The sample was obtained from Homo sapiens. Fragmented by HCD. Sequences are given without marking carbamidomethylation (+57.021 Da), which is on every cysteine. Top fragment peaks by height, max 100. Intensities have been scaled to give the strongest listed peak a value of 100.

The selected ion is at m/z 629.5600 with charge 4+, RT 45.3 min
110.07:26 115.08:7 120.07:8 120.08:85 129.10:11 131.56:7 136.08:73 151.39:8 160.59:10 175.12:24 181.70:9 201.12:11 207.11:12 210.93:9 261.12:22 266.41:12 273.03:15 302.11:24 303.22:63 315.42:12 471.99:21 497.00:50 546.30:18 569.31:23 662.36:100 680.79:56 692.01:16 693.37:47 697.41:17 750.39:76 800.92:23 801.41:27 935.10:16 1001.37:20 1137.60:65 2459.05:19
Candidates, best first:
* YPYQ(deam)SFQTPQHPSFLFQDKR	about even, 45%
* YPYQSFQ(deam)TPQHPSFLFQDKR	less likely, 35%
* YPYQSFQTPQHPSFLFQDKR via the M+1 peak	less likely, 10%
Protein match: Galectin-3-binding protein (LGALS3BP, Q08380); Protein positions: 456-475
Assigned peaks (top candidate): 110.07 -> immonium H, 120.08 -> immonium F, 136.08 -> immonium Y, 175.12 -> y1, 261.12 -> b2, 303.22 -> y2, 546.30 -> y4, 569.31 -> y9 2+, 680.79 -> b11-H2O 2+, 693.37 -> y5, 750.39 -> y12 2+, 800.92 -> y13 2+, 1137.60 -> y9